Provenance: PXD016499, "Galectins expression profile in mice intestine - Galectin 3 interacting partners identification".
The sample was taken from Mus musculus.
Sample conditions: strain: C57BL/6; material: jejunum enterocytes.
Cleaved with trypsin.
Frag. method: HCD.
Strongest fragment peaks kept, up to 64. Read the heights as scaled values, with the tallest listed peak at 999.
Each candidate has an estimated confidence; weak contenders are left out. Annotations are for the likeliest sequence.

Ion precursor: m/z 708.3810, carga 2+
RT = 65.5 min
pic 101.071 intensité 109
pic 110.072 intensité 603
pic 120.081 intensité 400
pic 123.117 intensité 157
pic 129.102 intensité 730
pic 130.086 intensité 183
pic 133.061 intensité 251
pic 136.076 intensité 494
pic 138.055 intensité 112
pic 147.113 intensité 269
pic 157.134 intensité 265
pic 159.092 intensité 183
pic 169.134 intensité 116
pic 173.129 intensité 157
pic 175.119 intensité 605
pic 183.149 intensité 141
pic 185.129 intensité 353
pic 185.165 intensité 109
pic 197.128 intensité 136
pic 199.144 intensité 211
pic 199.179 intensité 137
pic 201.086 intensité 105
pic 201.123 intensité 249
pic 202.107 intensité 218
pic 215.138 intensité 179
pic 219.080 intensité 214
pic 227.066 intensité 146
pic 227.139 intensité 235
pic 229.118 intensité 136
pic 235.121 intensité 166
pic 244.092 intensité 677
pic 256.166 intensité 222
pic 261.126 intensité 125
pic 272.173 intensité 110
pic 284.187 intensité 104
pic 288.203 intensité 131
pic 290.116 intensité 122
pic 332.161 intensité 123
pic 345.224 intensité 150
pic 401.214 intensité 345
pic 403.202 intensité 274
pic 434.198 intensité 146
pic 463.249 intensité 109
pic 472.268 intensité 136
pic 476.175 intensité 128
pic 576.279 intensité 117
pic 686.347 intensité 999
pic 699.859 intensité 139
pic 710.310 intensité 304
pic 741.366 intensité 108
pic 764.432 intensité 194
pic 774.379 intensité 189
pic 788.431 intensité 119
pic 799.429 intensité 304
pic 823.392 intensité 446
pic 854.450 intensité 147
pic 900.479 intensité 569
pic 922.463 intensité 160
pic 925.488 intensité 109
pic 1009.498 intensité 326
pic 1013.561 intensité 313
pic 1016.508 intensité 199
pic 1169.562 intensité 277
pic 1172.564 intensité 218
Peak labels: 175.119: y1 +R, 345.224: y3 +VA, 686.347: y6 +PED, 799.429: y7 +L, 900.479: y8 +T, 1013.561: y9 +L, 185.129: b2 +LA, 256.166: b3 +A, 403.202: b4 +M[Oxidation], 157.134: a2, 290.116: AAM[Oxidation] internal
Sequences that fit: {"LAAM[Oxidation]LTLPEDVAR": "99%"}
Formula: C61H106N16O20S
Calculated monoisotopic mass: 1414.7490 Da
Mass error: -1.1 ppm
Explained intensity: 27%
Protein match: [Pyruvate dehydrogenase [acetyl-transferring]]-phosphatase 2, mitochondrial (Pdp2, Q504M2)
Order not shown by the fragments: L1-A2, P8-D10, V11-A12